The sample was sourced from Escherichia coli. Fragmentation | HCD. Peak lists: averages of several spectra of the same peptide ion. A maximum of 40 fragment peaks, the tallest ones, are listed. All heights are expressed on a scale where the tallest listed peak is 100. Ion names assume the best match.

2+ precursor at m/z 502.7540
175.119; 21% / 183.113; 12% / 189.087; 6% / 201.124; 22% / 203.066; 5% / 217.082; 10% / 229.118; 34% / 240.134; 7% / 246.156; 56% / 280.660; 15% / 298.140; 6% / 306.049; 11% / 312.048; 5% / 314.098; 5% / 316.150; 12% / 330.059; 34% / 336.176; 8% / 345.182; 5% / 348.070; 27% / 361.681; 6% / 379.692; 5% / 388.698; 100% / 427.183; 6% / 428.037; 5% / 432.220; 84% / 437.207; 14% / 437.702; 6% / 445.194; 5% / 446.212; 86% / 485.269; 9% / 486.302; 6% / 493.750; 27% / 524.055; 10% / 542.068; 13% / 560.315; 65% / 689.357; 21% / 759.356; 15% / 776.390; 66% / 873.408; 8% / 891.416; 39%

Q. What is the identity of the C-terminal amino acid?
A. R (arginine).

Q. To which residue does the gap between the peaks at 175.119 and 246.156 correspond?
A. Gap: 71.037 | Match: alanine (A) | Residue mass: 71.037

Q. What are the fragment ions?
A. y1 175.119 | int(SE-CO) 189.087 | a2 201.124 | int(DS) 203.066 | int(SE) 217.082 | b2 229.118 | y2 246.156 | y5 2+ 280.660 | b3-H2O 298.140 | b3 316.150 | y6-H2O 2+ 336.176 | y6 2+ 345.182 | y7-H2O 2+ 379.692 | y7 2+ 388.698 | b4-H2O 427.183 | y4 432.220 | y8-H2O 2+ 437.207 | y8-NH3 2+ 437.702 | b4 445.194 | y8 2+ 446.212 | precursor-H2O 2+ 493.750 | y5 560.315 | y6 689.357 | b7 759.356 | y7 776.390 | y8-H2O 873.408 | y8 891.416

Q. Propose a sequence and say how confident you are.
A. LDSEKGEAR
Conf.: high
Alternative assignments: -

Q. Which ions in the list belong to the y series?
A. y1, y2, y4, y5, y6, y7 and y8.